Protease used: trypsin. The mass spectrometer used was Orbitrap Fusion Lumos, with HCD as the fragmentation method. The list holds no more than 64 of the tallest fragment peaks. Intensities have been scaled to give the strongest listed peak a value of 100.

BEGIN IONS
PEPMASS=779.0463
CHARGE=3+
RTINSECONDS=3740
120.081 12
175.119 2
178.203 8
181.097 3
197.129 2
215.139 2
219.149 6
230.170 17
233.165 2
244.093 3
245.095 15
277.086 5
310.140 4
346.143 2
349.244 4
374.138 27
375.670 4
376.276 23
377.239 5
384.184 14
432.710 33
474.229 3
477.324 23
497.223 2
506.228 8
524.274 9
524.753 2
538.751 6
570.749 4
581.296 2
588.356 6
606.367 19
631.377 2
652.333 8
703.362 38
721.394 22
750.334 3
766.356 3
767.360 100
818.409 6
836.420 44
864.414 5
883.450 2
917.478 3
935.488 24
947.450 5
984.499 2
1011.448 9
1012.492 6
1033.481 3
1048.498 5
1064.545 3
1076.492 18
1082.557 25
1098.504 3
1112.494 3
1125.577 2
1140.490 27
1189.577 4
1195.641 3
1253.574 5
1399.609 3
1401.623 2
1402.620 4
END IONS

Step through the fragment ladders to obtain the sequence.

Taking the precursor at m/z 779.0463 with its charge of 3+, we get a neutral mass of 2334.117 Da.

The y ions, taken from the C-terminus, build up from water plus a proton (19.018):
y1 376.276: +357.258 = K(+229.16)
y2 477.324: +101.048 = T
y3 606.367: +129.043 = E
y4 721.394: +115.027 = D
y5 836.420: +115.026 = D
y6 935.488: +99.068 = V
y7 1082.557: +147.069 = F
y8 1195.641: +113.084 = L/I
Whole peptide (MH+) minus the last y ion: 1139.48 = a gap, not read here

b-ion ladder, read starting at the N-terminus, from a single proton (1.007):
b1 377.239: +376.232 = F with the terminal +229.16
b2 524.274: +147.035 = M(+15.99)
b3 652.333: +128.059 = Q
b4 767.360: +115.027 = D
b5 864.414: +97.054 = P
b6 1011.448: +147.034 = M(+15.99)
b7 1140.490: +129.042 = E
b8 1253.574: +113.084 = L/I

Assigned peptide [TMT6plex]-FM[Oxidation]QDPM[Oxidation]EIFVDDETK[TMT6plex], theoretical mass 2334.117 Da. Caveat: nothing in these steps tells L from I.

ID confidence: secure
What each peak is:
120.081  imm. F
230.170  tag ion
244.093  internal QD
245.095  internal PM[Oxidation]
277.086  internal M[Oxidation]E
349.244  a1
374.138  internal PM[Oxidation]E
376.276  y1
377.239  b1
477.324  y2
524.274  b2
588.356  y3-H2O
606.367  y3
652.333  b3
703.362  b4-CH4SO
721.394  y4
750.334  b4-NH3
767.360  b4
818.409  y5-H2O
836.420  y5
864.414  b5
917.478  y6-H2O
935.488  y6
947.450  b6-CH4SO
1011.448  b6
1064.545  y7-H2O
1076.492  b7-CH4SO
1082.557  y7
1112.494  a7
1140.490  b7
1189.577  b8-CH4SO
1195.641  y8
1253.574  b8